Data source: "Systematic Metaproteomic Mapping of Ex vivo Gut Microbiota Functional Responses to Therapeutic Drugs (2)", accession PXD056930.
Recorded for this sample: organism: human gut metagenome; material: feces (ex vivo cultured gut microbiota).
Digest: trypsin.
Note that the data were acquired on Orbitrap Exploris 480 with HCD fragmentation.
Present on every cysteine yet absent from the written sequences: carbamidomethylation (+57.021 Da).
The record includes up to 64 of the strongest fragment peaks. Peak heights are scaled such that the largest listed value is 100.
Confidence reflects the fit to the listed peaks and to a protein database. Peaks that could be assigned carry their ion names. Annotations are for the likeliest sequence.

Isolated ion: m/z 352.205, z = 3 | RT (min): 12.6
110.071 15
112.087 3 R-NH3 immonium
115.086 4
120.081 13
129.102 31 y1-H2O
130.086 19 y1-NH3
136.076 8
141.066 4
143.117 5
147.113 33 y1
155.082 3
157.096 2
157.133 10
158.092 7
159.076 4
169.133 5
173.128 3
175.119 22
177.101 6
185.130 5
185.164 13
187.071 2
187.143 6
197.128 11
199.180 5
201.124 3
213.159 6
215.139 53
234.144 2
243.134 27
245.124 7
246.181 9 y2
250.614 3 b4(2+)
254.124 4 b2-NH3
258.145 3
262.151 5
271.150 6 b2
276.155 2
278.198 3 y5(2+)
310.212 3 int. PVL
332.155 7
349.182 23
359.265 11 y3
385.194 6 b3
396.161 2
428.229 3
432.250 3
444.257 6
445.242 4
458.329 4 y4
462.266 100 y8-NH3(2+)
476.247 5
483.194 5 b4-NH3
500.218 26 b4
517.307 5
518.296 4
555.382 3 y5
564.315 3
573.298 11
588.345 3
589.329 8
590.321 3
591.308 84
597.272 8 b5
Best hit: NRNDPVLVK
Certainty: 99%
Mods: none
Formula: C45H79N15O14
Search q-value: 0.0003
Order not fixed by the main ion series: N1-R2